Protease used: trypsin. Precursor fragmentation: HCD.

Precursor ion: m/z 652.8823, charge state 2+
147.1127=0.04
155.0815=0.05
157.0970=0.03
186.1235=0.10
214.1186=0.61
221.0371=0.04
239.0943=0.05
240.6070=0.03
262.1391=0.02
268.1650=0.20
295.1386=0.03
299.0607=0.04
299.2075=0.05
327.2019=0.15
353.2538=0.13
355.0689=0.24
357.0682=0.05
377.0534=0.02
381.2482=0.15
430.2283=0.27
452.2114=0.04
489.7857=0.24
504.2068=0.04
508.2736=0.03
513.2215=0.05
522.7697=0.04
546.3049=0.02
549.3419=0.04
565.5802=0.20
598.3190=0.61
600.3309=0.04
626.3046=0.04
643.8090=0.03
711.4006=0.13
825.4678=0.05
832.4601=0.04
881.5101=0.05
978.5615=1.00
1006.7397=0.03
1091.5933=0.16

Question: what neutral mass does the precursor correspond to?
It comes to 1303.750 Da, via (m/z − 1.00728) × 2.

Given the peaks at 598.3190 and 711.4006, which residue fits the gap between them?
The distance between the peaks is 113.0816, which fits the residue mass of leucine or isoleucine (L/I), 113.0841.

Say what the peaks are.
147.1127  y1
262.1391  y2
430.2283  y4
598.3190  y6
711.4006  y7
881.5101  y9
978.5615  y10
489.7857  y10(2+)
214.1186  b2
327.2019  b3
186.1235  a2
299.2075  a3
155.0815  PG internal
268.1650  LPG internal
381.2482  LLPG internal
452.2114  PAPAD internal
549.3419  PGLLPA internal

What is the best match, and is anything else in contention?
(carb)-GLLPGLLPAPADK (near certain, 99%)

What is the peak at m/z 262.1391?
The peak at m/z 262.1391 is assigned to y2, which represents the last 2 residues (DK), charge 1+.

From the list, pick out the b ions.
b2 and b3.